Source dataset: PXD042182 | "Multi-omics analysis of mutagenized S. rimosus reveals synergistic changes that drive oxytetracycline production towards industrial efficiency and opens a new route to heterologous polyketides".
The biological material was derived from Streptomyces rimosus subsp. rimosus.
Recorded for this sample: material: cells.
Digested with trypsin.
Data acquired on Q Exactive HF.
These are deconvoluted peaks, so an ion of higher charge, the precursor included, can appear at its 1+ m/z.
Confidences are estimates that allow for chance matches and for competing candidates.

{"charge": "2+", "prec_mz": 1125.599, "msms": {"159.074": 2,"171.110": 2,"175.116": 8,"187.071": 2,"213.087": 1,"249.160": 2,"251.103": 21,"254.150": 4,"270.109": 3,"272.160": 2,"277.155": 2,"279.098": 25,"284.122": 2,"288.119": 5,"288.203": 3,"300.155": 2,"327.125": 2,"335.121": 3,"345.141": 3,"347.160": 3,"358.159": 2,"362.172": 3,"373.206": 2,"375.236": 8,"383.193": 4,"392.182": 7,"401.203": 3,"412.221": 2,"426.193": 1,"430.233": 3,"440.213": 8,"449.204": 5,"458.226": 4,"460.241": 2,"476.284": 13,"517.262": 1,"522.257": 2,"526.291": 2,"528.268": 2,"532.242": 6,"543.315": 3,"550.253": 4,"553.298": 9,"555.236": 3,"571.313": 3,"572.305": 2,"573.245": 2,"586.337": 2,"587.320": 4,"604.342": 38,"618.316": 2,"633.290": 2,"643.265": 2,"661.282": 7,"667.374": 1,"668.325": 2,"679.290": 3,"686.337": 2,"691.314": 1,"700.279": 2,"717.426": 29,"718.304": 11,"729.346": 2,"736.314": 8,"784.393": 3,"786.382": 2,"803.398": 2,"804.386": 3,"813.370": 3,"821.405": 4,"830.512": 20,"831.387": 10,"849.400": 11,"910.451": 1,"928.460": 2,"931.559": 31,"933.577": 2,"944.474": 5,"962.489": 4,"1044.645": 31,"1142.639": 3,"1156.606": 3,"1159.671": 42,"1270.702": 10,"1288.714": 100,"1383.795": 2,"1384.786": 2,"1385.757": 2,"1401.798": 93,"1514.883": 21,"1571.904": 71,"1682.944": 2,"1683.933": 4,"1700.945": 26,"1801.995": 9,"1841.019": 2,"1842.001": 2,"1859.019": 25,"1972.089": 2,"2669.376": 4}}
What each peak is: internal-EG = 187.071; internal-YL-CO = 249.160; a2 = 251.103; internal-LGT-H2O = 254.150; internal-GTE-H2O = 270.109; internal-LGT = 272.160; internal-YL = 277.155; b2 = 279.098; internal-GTE = 288.119; y2 = 288.203; internal-EGL = 300.155; internal-GTEG = 345.141; internal-IED = 358.159; y3 = 375.236; b3 = 392.182; internal-LGTE = 401.203; internal-IQTS = 430.233; b4 = 449.204; y4 = 476.284; a5 = 522.257; b5-H2O = 532.242; b5 = 550.253; y5-H2O = 586.337; y5-NH3 = 587.320; y5 = 604.342; b6-H2O = 661.282; b6 = 679.290; y6 = 717.426; b7-H2O = 718.304; b7 = 736.314; a8 = 821.405; y7 = 830.512; b8-H2O = 831.387; b8 = 849.400; y8 = 931.559; b9-H2O = 944.474; b9 = 962.489; y9 = 1044.645; y10-NH3 = 1142.639; y10 = 1159.671; y11-H2O = 1270.702; y11 = 1288.714; y12-H2O = 1383.795; y12 = 1401.798; y13 = 1514.883; y14 = 1571.904; y15-H2O = 1682.944; y15-NH3 = 1683.933; y15 = 1700.945; y16 = 1801.995; y17-H2O = 1841.019; y17-NH3 = 1842.001; y17 = 1859.019; y18 = 1972.089
First choice: DYLGTEGLIEDLTLIQTSLR
Posterior probability: 99%
Close rivals: nothing close
PTMs: none
Molecular formula: C99H164N24O35
Matched intensity: 87%
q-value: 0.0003
Protein's organism: Streptomyces rimosus
Residues the ladder does not order: D1-Y2, L19-R20